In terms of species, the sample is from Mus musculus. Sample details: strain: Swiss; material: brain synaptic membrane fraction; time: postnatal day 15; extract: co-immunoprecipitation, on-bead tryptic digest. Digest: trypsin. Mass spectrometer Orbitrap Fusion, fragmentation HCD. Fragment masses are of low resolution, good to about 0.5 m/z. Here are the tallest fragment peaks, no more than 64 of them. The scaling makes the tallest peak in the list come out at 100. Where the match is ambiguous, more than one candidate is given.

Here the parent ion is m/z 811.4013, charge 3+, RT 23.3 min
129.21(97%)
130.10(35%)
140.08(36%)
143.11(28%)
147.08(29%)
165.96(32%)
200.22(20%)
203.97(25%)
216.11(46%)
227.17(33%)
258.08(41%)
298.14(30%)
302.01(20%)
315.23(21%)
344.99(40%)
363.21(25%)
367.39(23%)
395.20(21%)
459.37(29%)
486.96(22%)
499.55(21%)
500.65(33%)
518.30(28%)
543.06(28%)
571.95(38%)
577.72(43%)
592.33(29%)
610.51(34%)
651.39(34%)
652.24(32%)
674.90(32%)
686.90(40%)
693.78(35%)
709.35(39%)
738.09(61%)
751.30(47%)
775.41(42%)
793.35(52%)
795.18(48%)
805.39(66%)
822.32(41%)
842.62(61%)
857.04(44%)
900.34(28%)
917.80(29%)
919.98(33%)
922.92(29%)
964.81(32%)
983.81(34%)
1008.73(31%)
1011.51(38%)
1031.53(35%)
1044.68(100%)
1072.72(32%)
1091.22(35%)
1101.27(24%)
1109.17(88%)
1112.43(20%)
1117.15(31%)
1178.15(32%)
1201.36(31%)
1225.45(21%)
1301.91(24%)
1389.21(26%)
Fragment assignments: 147.08 [y1], 395.20 [y7^2], 592.33 [y16^3], 1031.53 [y19^2], 258.08 [b2], 459.37 [b4], 651.39 [b12^2], 686.90 [b13^2], 822.32 [b15^2], 964.81 [b18^2], 805.39 [parent-18^3]
Sequence: EQNSLSLLEASEADRDAVNDKK, probability 55%; SQEVEDKTRANEQLTDELAQK, probability 20%; something unlisted, probability 25%